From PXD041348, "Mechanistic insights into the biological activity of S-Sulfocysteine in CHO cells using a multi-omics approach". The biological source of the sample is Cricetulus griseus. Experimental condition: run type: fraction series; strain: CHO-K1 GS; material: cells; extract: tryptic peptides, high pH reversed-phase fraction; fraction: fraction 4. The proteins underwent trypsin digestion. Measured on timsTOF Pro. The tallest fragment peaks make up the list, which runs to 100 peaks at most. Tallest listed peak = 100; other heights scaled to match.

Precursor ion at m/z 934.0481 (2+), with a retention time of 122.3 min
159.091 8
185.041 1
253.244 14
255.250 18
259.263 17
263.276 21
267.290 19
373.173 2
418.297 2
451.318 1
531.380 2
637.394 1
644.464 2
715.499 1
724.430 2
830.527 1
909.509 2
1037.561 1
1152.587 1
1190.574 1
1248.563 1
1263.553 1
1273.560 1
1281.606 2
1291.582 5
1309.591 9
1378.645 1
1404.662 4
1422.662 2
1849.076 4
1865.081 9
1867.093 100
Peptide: (tmtpro)-ILLADQGQSWK(tmtpro)
Confidence: 90%
PTMs: a TMTpro tag on the N-terminus and a TMTpro tag on K11 | Precursor error: -2.3 ppm | Explained intensity: 48% | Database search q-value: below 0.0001
Peaks accounted for: W immonium 159.09, b1 418.30, y1 451.32, b2 531.38, y2 637.39, b3 644.46, b4 715.50, y3 724.43, b5 830.53, y5 909.51, y6 1037.56, y7 1152.59, precursor 1867.09